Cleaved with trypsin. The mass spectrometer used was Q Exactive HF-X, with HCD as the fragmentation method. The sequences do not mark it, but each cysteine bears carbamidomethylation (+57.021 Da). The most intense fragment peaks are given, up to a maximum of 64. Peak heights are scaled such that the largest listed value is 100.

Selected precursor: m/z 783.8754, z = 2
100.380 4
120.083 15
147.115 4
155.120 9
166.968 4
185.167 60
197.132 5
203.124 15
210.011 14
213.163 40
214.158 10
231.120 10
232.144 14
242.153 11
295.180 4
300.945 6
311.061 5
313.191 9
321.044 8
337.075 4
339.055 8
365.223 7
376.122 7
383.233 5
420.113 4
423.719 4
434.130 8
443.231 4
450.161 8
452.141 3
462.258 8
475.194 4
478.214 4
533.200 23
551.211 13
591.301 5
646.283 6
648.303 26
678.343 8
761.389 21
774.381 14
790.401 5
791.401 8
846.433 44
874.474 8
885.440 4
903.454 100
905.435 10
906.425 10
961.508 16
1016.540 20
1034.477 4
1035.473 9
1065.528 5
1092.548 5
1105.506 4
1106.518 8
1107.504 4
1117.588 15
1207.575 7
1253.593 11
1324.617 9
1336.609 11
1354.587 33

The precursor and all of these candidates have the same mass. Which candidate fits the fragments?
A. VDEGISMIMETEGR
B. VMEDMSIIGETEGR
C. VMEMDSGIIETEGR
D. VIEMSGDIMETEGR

B, which is VMEDMSIIGETEGR.

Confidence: 99%
Labelled peaks: a2 (203.124), b2 (231.120), y2 (232.144), b4 (475.194), y6 (648.303), y7 (761.389), y8 (874.474), y9 (961.508), y10 (1092.548), b10 (1105.506), y11 (1207.575)